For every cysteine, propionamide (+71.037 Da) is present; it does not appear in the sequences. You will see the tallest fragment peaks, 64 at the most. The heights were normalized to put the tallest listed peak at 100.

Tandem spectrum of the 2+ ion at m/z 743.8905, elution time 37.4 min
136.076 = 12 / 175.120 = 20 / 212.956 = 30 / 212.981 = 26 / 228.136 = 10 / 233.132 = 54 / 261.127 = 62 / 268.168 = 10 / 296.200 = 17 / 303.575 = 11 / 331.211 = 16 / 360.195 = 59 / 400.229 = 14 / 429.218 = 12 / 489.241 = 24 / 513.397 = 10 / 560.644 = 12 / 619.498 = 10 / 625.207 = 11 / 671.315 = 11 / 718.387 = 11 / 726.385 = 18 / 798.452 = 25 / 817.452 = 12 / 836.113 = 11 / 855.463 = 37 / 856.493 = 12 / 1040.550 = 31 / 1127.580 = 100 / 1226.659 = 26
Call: M(ox)LVSGQGPLVENAR
Match confidence: confident
Modified residues: oxidation on M1 | Monoisotopic mass: 1485.7610 Da | Cleavages seen: 8 of 13 | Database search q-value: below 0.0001 | Observed mass: 1485.766 Da
Fragment annotation: 175.120: y1, 489.241: y4, 798.452: y7, 855.463: y8, 1040.550: y10, 1226.659: y12, 261.127: b2, 360.195: b3, 1127.580: b11, 296.200: b3-CH4SO, 429.218: b4-H2O, 671.315: b7-H2O, 233.132: a2, 268.168: int GPL

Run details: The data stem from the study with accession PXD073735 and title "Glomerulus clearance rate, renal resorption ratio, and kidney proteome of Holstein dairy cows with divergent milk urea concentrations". Sample: Bos taurus. Recorded for this sample: strain: German Holstein; material: kidney cortex and medulla; medium: total mixed ration, 15% crude protein. Digestion was done with trypsin. Acquired on Q Exactive HF.